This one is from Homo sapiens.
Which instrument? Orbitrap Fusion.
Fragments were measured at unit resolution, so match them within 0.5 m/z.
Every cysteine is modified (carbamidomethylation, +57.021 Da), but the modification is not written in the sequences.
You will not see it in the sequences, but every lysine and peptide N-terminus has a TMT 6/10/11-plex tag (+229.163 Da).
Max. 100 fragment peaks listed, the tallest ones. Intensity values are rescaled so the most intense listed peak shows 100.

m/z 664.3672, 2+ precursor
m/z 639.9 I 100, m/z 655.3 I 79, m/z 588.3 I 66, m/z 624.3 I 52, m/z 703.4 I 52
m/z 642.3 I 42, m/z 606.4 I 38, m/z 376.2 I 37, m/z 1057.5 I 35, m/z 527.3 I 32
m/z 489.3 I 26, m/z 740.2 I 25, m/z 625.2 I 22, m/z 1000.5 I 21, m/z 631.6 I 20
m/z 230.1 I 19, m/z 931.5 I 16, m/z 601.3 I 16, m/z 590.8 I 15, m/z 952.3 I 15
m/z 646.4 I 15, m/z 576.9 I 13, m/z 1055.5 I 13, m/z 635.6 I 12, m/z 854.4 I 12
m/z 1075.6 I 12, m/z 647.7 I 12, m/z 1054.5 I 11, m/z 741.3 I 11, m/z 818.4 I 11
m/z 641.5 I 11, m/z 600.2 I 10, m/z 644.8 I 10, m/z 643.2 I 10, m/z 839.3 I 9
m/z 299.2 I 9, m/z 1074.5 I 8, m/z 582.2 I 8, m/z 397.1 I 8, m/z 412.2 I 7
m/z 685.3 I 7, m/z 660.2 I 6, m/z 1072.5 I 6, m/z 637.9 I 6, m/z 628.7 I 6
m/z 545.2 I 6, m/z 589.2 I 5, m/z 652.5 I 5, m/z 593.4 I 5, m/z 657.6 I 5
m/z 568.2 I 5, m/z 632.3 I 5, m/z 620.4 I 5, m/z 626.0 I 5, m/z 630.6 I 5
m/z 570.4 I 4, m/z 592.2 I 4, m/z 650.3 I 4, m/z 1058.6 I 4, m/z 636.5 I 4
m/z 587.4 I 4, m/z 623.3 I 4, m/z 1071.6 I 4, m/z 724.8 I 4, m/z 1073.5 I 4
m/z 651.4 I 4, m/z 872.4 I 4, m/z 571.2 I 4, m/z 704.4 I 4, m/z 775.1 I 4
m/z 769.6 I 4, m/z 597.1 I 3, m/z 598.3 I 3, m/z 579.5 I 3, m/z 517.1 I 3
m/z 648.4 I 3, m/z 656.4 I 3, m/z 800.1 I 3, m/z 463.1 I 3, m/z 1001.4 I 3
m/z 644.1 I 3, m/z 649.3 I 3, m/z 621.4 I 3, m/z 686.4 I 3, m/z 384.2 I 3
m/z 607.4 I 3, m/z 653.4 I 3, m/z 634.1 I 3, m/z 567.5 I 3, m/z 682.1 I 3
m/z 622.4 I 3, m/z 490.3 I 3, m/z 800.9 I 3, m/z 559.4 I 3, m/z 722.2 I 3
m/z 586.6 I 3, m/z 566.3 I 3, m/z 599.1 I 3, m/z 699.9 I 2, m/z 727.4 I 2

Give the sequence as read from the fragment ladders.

A neutral mass of 1326.720 Da follows from the precursor at m/z 664.3672 with charge 2+.

Here is the y series, read from the C-terminus and starting from water plus a proton (19.018):
y1 376.2: +357.2 = K(+229.16)
y2 489.3: +113.1 = L/I
y3 588.3: +99.0 = V
y4 703.4: +115.1 = D
y5 818.4: +115.0 = D
y6 931.5: +113.1 = L/I
What is left from the last y ion to MH+: 396.2 = a gap that this step does not resolve

Here is the b series, read from the N-terminus and starting from a proton (1.007):
b ion 397.1: +396.1 = a gap that this step does not resolve
b ion 625.2: +228.1 = tentatively D + L/I, or E + V, or M + P, or N + N, order unknown
b ion 740.2: +115.0 = D
b ion 839.3: +99.1 = V
b ion 952.3: +113.0 = L/I
Mass difference, last b ion to MH+ minus H2O: 357.4 = K(+229.16)

Result: {396.1}LDDVLK, incomplete where a mass is shown. L stands for leucine or isoleucine, which have the same mass.

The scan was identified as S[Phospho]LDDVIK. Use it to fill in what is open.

The gap of 396.1 is [TMT6plex]-S[Phospho], calculated 396.161.
Whole peptide: calculated 1326.720 Da, measured 1326.720.

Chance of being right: 0.99
Assigned peaks:
- 376.2: y1
- 489.3: y2
- 588.3: y3
- 703.4: y4
- 818.4: y5
- 931.5: y6
- 397.1: b1
- 625.2: b3
- 740.2: b4
- 839.3: b5
- 952.3: b6
- 570.4: y3-H2O
- 412.2: b2-H3PO4
- 527.3: b3-H3PO4
- 642.3: b4-H3PO4
- 722.2: b4-H2O
- 854.4: b6-H3PO4
- 655.3: parent-H2O++
- 490.3: y2 isotope
- 589.2: y3 isotope
- 626.0: b3 isotope
- 643.2: b4-H3PO4 isotope
- 704.4: y4 isotope